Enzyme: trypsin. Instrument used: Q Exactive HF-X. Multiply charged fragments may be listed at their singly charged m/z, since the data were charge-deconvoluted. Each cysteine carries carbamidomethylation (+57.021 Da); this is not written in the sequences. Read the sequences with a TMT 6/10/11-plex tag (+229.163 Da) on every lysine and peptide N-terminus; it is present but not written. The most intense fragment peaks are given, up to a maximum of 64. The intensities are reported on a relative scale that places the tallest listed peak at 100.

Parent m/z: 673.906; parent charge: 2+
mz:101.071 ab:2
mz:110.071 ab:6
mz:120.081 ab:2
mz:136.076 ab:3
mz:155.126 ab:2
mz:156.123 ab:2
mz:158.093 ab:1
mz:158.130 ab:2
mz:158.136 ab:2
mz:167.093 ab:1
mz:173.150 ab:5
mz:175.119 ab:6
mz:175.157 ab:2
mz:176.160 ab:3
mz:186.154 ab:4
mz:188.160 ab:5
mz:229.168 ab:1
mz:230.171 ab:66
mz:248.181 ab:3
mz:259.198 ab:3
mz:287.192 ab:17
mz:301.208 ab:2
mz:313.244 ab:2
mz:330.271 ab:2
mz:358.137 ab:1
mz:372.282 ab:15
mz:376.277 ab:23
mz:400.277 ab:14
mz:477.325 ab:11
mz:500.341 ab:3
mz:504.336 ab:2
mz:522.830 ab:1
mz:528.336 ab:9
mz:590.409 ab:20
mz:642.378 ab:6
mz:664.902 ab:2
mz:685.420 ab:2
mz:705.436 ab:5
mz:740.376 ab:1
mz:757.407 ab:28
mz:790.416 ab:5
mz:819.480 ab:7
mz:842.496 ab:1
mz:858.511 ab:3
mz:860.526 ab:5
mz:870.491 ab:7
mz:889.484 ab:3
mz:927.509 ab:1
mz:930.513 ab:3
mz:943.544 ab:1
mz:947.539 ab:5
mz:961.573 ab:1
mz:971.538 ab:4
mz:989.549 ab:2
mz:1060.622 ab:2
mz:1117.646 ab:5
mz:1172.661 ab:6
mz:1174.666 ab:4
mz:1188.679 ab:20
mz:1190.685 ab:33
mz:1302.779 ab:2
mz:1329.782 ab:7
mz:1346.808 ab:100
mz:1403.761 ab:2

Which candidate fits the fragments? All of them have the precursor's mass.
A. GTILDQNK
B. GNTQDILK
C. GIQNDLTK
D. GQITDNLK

The answer is GIQNDLTK, option C.

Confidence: 99%
Peak annotations: 376.277: y1 | 477.325: y2 | 590.409: y3 | 705.436: y4 | 819.480: y5 | 947.539: y6 | 1060.622: y7 | 287.192: b1 | 400.277: b2 | 528.336: b3 | 642.378: b4 | 757.407: b5 | 870.491: b6 | 971.538: b7 | 930.513: y6-NH3 | 740.376: b5-NH3 | 259.198: a1 | 372.282: a2 | 500.341: a3 | 842.496: a6 | 943.544: a7 | 664.902: precursor-H2O(2+) | 1346.808: precursor | 358.137: internal QND | 101.071: imm. Q | 230.171: whole tag